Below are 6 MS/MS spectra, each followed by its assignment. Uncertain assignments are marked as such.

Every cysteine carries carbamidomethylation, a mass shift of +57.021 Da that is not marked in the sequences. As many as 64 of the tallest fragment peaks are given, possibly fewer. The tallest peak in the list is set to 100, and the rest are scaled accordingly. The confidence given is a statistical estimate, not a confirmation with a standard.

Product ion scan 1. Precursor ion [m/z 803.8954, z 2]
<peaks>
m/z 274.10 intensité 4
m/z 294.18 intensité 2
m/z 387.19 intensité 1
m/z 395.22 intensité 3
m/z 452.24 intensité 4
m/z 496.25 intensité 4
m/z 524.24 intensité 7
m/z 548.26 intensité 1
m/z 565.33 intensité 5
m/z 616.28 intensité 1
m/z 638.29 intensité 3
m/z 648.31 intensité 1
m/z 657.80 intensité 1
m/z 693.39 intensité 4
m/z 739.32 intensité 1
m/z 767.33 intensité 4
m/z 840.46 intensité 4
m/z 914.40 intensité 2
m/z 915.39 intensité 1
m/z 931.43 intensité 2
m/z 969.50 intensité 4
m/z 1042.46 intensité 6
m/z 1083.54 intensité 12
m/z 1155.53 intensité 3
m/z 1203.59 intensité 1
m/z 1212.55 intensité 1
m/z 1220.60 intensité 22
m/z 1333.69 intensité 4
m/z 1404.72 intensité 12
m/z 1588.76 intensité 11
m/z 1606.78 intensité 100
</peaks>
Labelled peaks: y2 = 294.18; y3 = 395.22; y4 = 452.24; y5 = 565.33; y6 = 693.39; y7 = 840.46; y8 = 969.50; y9 = 1083.54; y10 = 1220.60; y11 = 1333.69; y12 = 1404.72; b3 = 274.10; b4 = 387.19; b5 = 524.24; b6 = 638.29; b7 = 767.33; b8 = 914.40; b9 = 1042.46; b10 = 1155.53; b11 = 1212.55; y10-NH3 = 1203.59; b12-H2O(2+) = 648.31; precursor = 1606.78
Possible peptides:
1. SDALHNEFQLGTFK, high
Modified residues: none; Formula: C72H107N19O23; Bonds covered: 11 of 13; Neutral mass: 1605.776 Da; Residues whose order the peaks leave open: S1-D2, F13-K14

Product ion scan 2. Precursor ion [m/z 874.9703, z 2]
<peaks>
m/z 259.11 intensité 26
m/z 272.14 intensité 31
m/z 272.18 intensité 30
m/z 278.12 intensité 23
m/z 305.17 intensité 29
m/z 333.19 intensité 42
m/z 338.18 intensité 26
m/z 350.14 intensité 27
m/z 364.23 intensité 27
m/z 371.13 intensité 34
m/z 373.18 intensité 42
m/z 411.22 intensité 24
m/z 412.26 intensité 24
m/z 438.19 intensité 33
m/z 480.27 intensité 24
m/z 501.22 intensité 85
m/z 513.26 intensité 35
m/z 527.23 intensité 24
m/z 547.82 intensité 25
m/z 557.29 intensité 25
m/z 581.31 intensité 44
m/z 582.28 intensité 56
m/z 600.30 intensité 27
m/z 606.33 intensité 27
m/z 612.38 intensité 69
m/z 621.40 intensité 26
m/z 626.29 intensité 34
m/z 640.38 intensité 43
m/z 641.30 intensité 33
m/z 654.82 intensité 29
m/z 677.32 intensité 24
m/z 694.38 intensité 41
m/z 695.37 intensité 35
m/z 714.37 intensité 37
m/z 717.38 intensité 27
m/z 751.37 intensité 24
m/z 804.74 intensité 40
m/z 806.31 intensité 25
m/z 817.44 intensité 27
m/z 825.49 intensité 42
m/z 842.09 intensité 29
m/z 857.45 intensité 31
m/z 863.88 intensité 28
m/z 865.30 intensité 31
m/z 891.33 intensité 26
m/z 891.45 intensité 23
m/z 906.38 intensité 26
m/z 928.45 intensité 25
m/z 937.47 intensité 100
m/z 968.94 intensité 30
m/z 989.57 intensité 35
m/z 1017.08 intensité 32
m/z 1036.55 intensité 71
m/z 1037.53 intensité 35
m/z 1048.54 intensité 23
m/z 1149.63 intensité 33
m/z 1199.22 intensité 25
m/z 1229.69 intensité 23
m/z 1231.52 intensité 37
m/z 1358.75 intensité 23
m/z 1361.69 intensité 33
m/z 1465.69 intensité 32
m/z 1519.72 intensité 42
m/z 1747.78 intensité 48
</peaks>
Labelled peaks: y5 = 581.31; y6 = 694.38; y8 = 937.47; y9 = 1036.55; y10 = 1149.63; b5 = 513.26; b6 = 600.30; y14-NH3 = 1519.72; b6-H2O = 582.28; b7-H2O = 695.37; b10-H2O = 1037.53
Possible peptides:
1. VIGN[+0.9840]QSLVNELTFSAR, medium
2. VIGNQ[+0.9840]SLVNELTFSAR, very low
Neutral mass: 1747.926 Da

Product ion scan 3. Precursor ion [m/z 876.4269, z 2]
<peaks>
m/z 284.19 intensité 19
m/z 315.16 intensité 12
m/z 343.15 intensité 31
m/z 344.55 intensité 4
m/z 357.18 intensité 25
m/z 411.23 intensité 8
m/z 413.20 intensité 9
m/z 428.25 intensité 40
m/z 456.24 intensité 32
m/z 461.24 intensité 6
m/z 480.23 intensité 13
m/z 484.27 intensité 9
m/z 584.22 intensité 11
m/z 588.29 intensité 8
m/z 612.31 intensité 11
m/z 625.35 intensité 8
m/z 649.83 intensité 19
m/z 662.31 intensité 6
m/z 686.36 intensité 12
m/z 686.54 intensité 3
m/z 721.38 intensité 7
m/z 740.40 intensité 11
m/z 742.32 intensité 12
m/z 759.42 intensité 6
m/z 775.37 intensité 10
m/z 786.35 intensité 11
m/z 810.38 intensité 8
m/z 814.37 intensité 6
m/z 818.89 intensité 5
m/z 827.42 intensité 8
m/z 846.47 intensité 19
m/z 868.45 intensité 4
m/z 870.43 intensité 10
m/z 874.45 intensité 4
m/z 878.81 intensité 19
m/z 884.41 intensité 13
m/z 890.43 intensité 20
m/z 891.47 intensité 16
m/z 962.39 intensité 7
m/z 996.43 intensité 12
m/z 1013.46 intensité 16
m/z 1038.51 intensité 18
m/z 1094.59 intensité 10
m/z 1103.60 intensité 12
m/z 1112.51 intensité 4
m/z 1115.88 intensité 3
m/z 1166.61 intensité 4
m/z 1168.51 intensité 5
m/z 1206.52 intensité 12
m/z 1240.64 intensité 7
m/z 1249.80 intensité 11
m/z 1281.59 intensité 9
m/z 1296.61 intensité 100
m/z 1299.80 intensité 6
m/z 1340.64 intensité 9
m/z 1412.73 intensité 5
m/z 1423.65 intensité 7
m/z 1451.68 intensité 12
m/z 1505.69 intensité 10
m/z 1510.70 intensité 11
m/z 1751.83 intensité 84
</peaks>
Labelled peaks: y8 = 884.41; y9 = 1013.46; y10 = 1112.51; y12 = 1296.61; b4 = 343.15; b5 = 456.24; b9 = 868.45; b14 = 1451.68; y4-NH3 = 413.20; y9-NH3 = 996.43; b8-H2O = 721.38; a5 = 428.25; int. GDAI = 357.18
Possible peptides:
1. VGDAIPSVEVFEGEPGK and a sodium ion in place of a proton (+21.982 Da), position not fixed by the fragments, low
Neutral mass: 1750.839 Da

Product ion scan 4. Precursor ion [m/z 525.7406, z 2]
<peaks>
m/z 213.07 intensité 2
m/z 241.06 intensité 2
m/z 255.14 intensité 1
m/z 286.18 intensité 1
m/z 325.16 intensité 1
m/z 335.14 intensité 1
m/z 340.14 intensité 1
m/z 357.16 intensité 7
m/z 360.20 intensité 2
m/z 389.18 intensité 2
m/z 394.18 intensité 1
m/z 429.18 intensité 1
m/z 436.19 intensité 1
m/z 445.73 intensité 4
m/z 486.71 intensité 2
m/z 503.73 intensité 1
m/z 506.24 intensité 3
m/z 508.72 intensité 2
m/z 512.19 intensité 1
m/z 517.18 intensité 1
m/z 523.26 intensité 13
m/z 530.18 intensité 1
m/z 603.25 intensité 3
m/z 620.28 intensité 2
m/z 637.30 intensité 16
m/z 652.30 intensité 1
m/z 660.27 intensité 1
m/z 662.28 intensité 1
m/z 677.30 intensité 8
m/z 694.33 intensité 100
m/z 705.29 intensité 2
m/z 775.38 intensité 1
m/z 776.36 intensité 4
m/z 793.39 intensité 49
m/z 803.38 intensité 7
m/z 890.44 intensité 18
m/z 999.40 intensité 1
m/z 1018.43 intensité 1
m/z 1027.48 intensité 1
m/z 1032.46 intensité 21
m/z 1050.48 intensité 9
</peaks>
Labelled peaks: y3 = 360.20; y4 = 523.26; y5 = 637.30; y6 = 694.33; y7 = 793.39; y8 = 890.44; y8(2+) = 445.73; b3 = 357.16; y4-NH3 = 506.24; y5-NH3 = 620.28; y6-NH3 = 677.30; y7-NH3 = 776.36; precursor = 1050.48
Possible peptides:
1. CPVGNYQGR, high
Modified residues: only the fixed ones; Formula: C43H67N15O14S; Bonds covered: 6 of 8; Neutral mass: 1049.467 Da; Residues whose order the peaks leave open: Q7-R9

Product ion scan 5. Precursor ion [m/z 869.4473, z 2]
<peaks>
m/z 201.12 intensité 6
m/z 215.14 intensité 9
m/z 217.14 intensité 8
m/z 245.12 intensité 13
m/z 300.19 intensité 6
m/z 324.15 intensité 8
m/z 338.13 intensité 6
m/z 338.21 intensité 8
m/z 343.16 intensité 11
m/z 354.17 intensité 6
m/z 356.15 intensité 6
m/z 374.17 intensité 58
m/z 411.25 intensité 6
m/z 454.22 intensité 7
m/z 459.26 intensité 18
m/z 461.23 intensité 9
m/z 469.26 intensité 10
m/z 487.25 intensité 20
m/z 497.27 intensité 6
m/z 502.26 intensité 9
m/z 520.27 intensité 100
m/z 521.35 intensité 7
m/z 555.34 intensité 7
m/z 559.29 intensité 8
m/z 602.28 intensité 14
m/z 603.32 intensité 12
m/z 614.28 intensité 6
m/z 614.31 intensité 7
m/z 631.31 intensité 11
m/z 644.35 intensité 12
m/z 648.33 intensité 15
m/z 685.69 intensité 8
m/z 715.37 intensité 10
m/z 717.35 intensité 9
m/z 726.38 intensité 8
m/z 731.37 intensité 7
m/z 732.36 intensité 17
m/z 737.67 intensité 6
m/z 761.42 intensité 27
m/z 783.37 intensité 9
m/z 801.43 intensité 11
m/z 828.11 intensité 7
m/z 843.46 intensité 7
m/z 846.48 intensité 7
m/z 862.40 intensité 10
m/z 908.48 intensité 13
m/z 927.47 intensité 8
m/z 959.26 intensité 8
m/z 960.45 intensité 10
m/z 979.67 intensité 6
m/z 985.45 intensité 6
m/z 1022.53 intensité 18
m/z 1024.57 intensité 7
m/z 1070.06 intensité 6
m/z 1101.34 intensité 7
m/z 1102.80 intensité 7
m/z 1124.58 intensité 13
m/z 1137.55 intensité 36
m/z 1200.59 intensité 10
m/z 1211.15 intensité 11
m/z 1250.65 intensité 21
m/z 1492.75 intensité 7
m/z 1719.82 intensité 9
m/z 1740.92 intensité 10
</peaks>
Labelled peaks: y4 = 520.27; y5 = 648.33; y6 = 761.42; y7 = 908.48; y8 = 1022.53; y9 = 1137.55; y10 = 1250.65; y12 = 1492.75; b3 = 374.17; b4 = 487.25; b6 = 715.37; y4-H2O = 502.26; y5-NH3 = 631.31; b4-H2O = 469.26; b10-NH3 = 1200.59; a2 = 217.14; a4 = 459.26; int. LDN = 343.16
Possible peptides:
1. LMELLDNFLQPEFK with an M+1 precursor, high
Modified residues: none; Formula: C81H125N17O23S; Bonds covered: 9 of 13; Neutral mass: 1736.880 Da (M+1 peak); Residues whose order the peaks leave open: L1-M2, P11-K14

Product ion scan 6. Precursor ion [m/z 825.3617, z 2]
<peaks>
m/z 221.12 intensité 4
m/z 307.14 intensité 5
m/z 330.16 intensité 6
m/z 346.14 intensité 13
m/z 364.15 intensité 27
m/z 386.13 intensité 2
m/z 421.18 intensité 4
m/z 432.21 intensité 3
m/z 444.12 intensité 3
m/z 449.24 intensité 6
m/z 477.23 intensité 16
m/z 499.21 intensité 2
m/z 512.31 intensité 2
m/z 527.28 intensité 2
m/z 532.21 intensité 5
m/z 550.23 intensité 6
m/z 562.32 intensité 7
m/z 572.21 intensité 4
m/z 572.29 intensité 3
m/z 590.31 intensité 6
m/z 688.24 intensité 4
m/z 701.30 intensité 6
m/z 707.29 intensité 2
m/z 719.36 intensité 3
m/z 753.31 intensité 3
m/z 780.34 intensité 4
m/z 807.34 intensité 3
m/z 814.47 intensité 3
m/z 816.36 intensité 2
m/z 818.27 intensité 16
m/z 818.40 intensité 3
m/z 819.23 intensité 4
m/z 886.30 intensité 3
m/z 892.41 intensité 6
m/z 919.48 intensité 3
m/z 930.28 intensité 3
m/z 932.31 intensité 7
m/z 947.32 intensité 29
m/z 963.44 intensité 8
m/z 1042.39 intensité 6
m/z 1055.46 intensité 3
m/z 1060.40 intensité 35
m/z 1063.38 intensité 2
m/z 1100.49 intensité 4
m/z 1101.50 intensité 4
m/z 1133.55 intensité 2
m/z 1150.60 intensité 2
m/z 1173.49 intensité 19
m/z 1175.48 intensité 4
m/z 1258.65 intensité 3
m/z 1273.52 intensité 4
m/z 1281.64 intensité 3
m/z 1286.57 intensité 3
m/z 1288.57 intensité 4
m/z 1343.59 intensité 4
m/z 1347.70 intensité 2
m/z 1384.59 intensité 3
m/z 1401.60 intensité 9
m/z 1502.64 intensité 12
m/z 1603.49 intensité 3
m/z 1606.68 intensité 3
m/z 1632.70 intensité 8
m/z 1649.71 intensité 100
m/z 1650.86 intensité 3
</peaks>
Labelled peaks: y2 = 307.14; y3 = 421.18; y4 = 550.23; y6 = 818.27; y7 = 947.32; y8 = 1060.40; y9 = 1173.49; y10 = 1286.57; y11 = 1401.60; y11(2+) = 701.30; y12 = 1502.64; b3 = 364.15; b4 = 477.23; b5 = 590.31; b9 = 1100.49; b11 = 1343.59; y4-H2O = 532.21; y7-NH3 = 930.28; y8-H2O = 1042.39; y11-NH3 = 1384.59; b3-H2O = 346.14; a2 = 221.12; a5 = 562.32; precursor-H2O(2+) = 816.36; precursor = 1649.71
Possible peptides:
1. FTDLLLEMDENCK plus a sodium ion in place of a proton (+21.982 Da), site not determined, fairly high
Neutral mass: 1648.709 Da

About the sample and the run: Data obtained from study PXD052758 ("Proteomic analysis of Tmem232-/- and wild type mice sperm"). Species of origin: Mus musculus. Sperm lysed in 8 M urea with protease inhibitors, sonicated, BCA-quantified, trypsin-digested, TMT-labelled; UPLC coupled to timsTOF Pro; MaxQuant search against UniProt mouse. The enzyme used for digestion was trypsin. Source instrument: timsTOF Pro. Note that fragments of known charge are reported as if singly charged.